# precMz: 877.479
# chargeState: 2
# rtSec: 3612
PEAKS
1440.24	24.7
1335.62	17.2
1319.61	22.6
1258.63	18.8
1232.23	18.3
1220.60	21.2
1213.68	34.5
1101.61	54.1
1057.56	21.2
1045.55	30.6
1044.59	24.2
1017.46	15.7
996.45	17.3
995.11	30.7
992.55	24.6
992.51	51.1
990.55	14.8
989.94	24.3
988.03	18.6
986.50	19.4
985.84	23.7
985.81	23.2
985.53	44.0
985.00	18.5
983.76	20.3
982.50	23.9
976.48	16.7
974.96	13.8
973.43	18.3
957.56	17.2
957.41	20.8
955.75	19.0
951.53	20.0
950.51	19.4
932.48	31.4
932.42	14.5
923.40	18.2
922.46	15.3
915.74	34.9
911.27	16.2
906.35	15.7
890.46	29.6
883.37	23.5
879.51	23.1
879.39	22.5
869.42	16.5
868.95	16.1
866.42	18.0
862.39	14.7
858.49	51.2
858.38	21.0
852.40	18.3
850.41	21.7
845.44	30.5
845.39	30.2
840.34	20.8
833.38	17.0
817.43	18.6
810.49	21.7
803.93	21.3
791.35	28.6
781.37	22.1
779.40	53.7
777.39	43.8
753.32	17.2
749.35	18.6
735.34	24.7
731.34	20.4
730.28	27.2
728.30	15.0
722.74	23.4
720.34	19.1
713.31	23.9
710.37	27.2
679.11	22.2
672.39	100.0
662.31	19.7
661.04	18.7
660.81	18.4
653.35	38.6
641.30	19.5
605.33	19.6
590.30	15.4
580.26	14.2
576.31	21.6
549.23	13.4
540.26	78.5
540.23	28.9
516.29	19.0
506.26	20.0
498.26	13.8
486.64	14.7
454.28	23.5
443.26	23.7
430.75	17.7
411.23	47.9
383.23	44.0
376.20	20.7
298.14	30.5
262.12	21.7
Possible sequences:
1. [+26.0157]-AAEIELGSVSVPSLDIK [very likely]
Modified residues: an acetaldehyde adduct on the N-terminus; Monoisotopic mass: 1752.9509 Da; Intensity explained: 23%; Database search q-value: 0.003; Order taken from the database: A1-E3, S10-V11, P12-K17
Explained peaks: 298.14: b3, 383.23: a4, 411.23: b4, 540.26: b5, 653.35: b6, 672.39: y6, 710.37: b7, 779.40: b8-H2O, 858.49: y8, 957.56: y9, 1044.59: y10, 1101.61: y11

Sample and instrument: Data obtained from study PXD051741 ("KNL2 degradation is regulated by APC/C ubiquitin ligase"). Organism of origin: Arabidopsis thaliana. Sample details: extract: IgG bead affinity purification, in-gel tryptic digest. For digestion, trypsin was used. Spectra were acquired on maXis.